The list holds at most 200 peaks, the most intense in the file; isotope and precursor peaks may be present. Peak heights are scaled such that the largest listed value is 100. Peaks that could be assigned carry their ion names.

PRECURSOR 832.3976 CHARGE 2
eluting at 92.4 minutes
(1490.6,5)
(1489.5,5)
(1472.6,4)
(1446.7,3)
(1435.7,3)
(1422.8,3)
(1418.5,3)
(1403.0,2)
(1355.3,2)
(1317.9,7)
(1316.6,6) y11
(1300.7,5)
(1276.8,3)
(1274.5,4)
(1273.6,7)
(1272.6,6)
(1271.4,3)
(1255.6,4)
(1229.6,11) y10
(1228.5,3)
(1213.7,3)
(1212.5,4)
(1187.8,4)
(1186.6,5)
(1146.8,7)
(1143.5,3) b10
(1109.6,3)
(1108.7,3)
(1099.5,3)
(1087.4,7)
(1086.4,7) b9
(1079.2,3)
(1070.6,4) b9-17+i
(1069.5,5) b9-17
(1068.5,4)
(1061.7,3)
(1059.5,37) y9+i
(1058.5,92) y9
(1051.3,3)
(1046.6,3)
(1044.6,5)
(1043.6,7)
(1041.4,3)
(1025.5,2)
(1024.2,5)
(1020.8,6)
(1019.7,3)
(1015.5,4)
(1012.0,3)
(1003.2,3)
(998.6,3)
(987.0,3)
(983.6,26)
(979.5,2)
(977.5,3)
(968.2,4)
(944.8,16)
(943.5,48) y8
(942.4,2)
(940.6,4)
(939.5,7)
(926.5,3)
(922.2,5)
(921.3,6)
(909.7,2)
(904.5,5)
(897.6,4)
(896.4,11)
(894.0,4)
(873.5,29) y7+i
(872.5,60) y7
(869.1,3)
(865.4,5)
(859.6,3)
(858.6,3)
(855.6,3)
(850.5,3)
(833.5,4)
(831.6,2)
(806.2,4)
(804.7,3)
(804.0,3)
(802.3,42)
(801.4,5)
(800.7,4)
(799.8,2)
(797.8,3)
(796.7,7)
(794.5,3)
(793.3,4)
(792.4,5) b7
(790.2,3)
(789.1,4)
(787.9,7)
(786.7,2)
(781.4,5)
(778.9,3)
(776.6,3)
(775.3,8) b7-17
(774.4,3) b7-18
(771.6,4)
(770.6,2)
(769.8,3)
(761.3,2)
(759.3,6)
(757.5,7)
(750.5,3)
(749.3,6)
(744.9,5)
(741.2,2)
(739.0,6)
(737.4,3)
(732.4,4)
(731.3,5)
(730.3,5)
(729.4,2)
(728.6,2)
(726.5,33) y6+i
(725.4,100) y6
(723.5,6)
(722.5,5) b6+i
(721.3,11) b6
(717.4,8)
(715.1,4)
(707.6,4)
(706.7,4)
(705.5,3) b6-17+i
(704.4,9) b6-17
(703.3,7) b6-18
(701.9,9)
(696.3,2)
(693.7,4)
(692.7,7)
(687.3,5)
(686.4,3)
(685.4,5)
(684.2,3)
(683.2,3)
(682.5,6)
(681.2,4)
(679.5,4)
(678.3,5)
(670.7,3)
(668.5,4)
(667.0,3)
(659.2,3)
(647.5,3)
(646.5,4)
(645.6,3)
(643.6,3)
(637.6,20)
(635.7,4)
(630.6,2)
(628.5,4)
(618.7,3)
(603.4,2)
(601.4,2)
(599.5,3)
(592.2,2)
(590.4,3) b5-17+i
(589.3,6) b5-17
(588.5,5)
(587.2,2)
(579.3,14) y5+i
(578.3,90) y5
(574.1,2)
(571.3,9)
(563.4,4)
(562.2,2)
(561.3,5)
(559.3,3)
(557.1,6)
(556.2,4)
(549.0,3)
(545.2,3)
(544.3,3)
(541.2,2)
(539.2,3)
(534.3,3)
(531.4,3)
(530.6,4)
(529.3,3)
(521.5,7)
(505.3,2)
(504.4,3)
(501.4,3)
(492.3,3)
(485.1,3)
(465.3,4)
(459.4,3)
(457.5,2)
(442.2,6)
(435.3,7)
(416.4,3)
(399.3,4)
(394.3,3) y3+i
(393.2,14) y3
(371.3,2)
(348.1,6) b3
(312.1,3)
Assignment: FAESK[+43.0058]DAFFGQFAR [probable]
PTMs: carbamylation on K5
Molecular formula: C77H106N20O22
Bonds covered: 9 of 13
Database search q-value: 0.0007
Precursor neutral mass: 1662.781 Da
Residues whose order the peaks leave open: F1-E3, F12-R14

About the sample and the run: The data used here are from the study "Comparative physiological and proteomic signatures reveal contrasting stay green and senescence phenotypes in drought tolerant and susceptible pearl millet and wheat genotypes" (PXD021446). Species in the dataset: Triticum aestivum and [Pennisetum] glaucum subsp. monodii. Experimental condition: extract: total protein, SDS-PAGE pre-fractionated, in-gel tryptic digest. Protein digestion was performed with trypsin. These are CID spectra acquired on LTQ Orbitrap Elite. Fragment m/z values are accurate only to about 0.5.